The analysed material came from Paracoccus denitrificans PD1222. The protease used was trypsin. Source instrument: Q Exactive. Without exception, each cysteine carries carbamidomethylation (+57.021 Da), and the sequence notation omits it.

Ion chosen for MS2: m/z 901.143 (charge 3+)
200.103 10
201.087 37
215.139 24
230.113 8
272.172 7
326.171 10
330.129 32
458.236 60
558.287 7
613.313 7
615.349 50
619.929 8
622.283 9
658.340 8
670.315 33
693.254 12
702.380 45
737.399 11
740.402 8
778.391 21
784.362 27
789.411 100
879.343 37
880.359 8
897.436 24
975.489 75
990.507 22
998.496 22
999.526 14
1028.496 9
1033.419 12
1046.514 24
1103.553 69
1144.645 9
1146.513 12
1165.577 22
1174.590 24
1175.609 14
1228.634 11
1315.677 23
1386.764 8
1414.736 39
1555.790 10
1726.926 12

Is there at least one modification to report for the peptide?
No, there is none to report.

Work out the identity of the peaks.
615.35 [y5] | 702.38 [y6 +S] | 789.41 [y7 +S] | 975.49 [y8 +W] | 1046.51 [y9 +A] | 1103.55 [y10 +G] | 1174.59 [y11 +A] | 201.09 [b2 +AE] | 330.13 [b3 +E] | 990.51 [b8] | 1315.68 [b11 +PDL] | 658.34 [b11 2+] | 1414.74 [b12 +V] | 1726.93 [b16] | 200.10 [internal-AGA] | 215.14 [internal-TI] | 326.17 [internal-PDL]

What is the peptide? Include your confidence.
#1 AEEIFLMRPDLVLAGAWSSPETIR, almost certain, 99%

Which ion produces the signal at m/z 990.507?
m/z 990.507 is due to b8, that is, the first 8 residues (AEEIFLMR), charge 1+.

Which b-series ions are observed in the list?
b2, b3, b8, b11, b12 and b16.

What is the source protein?
Periplasmic binding protein (Pden_4383, A1BAA3), residues 76 to 99.

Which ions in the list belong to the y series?
y5, y6, y7, y8, y9, y10 and y11.